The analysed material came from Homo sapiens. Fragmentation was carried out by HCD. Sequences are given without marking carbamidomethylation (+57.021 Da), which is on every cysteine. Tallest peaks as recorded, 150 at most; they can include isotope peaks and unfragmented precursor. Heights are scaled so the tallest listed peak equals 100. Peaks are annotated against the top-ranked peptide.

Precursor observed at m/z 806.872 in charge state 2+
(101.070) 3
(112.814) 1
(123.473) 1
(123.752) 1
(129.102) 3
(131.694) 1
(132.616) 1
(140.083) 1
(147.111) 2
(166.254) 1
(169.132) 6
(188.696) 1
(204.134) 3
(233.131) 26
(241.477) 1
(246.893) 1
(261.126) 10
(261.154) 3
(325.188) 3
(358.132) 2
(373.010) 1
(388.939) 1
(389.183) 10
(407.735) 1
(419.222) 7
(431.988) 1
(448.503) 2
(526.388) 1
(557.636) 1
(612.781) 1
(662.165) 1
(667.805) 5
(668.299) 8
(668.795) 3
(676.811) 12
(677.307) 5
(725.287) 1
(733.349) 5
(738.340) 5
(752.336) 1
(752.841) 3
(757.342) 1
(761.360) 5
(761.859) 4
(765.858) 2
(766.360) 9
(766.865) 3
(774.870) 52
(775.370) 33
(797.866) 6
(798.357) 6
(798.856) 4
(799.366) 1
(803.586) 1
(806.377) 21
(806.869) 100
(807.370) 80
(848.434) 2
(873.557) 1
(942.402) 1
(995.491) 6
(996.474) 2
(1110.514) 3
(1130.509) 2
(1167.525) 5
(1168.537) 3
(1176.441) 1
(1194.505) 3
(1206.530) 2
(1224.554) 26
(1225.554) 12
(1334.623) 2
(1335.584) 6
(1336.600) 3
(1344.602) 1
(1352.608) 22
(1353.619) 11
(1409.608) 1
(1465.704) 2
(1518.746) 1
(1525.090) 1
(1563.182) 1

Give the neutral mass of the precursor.
It comes to 1611.729 Da, via (m/z − 1.00728) × 2.

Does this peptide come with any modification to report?
Yes, this peptide has oxidation on M1.

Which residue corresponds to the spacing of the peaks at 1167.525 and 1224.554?
Subtraction gives 57.029, which matches the residue mass of glycine (G) (57.021).

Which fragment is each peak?
Q immonium 101.07, y1-H2O 129.10, y1 147.11, y2 204.13, a2 233.13, b2 261.13, y3 261.15, b3-CH4SO 325.19, int(QGGD) 358.13, b3 389.18, y5 419.22, y13++ 612.78, b13-H2O++ 667.81, y14-NH3++ 668.30, y14-NH3++ iso1 668.80, y14++ 676.81, y14++ iso1 677.31, y15++ 733.35, prec-CH4SO++ 774.87, prec-CH4SO++ iso1 775.37, prec-H2O++ 797.87, prec-NH3++ 798.36, prec-NH3++ iso1 798.86, prec++ 806.87, prec++ iso1 807.37, y9 848.43, y10 995.49, y11 1110.51, y12 1167.53, y12 iso1 1168.54, b11 1194.51, y13-H2O 1206.53, y13 1224.55, y13 iso1 1225.55, y14-H2O 1334.62, b13-NH3 1335.58, b13 1352.61, b13 iso1 1353.62, b14 1409.61, y15 1465.70

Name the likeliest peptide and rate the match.
1) M[Oxidation]IQGGDFTRGDGTGGK (confidence 99%)

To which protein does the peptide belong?
Peptidyl-prolyl cis-trans isomerase B (PPIB, P23284), residues 101 to 116.